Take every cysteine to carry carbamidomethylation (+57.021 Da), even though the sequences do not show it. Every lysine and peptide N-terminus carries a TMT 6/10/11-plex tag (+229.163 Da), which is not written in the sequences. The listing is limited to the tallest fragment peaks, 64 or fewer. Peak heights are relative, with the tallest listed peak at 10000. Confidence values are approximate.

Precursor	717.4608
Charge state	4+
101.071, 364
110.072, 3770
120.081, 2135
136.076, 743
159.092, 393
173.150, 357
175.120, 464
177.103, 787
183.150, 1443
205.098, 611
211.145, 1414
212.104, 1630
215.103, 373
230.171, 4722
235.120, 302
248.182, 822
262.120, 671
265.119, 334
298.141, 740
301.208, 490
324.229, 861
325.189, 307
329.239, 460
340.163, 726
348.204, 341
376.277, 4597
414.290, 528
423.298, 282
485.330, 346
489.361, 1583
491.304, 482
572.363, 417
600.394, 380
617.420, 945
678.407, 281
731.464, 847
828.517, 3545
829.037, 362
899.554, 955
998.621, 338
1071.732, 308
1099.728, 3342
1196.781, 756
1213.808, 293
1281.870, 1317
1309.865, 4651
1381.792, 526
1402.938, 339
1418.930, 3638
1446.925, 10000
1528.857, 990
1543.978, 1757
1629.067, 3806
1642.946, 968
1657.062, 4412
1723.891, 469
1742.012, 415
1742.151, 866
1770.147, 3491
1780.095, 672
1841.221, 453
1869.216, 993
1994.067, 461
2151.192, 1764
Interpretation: ALASLGKPLHPLLVVAPNQLK 0.99
Mods: only the fixed ones
Calculated monoisotopic mass: 2865.8140 Da
Matched intensity: 81%
Bond coverage: 18 of 20
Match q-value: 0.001
Order taken from the database: L5-K7
Matched peaks: 376.28 -> y1 +K, 489.36 -> y2 +L, 617.42 -> y3 +Q, 731.46 -> y4 +N, 828.52 -> y5 +P, 899.55 -> y6 +A, 998.62 -> y7 +V, 301.21 -> b1 +A, 414.29 -> b2 +L, 485.33 -> b3 +A, 572.36 -> b4 +S, 1099.73 -> b7 +LGK, 1196.78 -> b8 +P, 1309.87 -> b9 +L, 1446.93 -> b10 +H, 1543.98 -> b11 +P, 1657.06 -> b12 +L, 829.04 -> b12++, 1770.15 -> b13 +L, 1869.22 -> b14 +V, 600.39 -> y3-NH3, 491.30 -> y7-NH3++, 1071.73 -> a7, 1281.87 -> a9, 1418.93 -> a10, 1629.07 -> a12, 1742.15 -> a13, 1841.22 -> a14, 183.15 -> internal PL-CO, 211.15 -> internal PL, 212.10 -> internal PN, 235.12 -> internal HP, 324.23 -> internal PLL, 340.16 -> internal PNQ, 348.20 -> internal PLH, 423.30 -> internal PLLV, 101.07 -> imm. Q, 110.07 -> imm. H, 230.17 -> cleaved tag

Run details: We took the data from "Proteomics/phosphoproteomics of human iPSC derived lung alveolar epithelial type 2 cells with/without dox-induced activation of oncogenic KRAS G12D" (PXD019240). This one is from Homo sapiens. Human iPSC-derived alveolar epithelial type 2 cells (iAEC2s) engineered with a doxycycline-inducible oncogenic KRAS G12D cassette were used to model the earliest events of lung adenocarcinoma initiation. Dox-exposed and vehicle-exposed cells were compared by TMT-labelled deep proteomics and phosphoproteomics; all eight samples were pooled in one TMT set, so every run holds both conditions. Sample conditions: strain: iPSC line with NKX2-1 GFP and SFTPC tdTomato reporters; material: iPSC-derived alveolar epithelial type 2 cells; genotype: doxycycline-inducible KRAS G12D in AAVS1; extract: whole proteome; tmt mix: doxycycline vs vehicle. Digestion of the proteins employed trypsin. MS used: Q Exactive HF-X. Note that fragments of known charge are reported as if singly charged.